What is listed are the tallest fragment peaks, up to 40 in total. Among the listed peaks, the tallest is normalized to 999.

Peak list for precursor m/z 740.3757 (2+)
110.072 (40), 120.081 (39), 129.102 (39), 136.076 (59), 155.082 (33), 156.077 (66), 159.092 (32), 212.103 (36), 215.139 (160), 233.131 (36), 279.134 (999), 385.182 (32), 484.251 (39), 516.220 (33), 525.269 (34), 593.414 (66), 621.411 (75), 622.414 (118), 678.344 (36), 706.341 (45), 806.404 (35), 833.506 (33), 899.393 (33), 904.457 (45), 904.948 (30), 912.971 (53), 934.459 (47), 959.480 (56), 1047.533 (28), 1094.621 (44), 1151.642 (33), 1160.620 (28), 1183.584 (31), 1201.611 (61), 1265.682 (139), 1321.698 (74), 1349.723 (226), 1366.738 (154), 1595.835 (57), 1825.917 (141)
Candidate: EIGKDYIEPGVPY (prob. 45%)
Assignments: Imm-Y 136.076, internal-PG 155.082, a2 215.139, y2 279.134, b5-H2O 525.269, a6 678.344, b6 706.341, b11-H2O 1183.584, b11 1201.611

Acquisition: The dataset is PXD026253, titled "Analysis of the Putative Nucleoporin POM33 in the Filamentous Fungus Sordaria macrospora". Origin (species): Sordaria macrospora. Experimental condition: material: mycelium; medium: biomalt maize medium (BMM), liquid; time: 3 days growth; extract: anti-TagRFP-T pulldown, in-gel tryptic digest. Digestion protease: trypsin. MS instrument: Q Exactive HF. Fragment peaks have been charge-reduced to 1+ wherever their charge could be determined.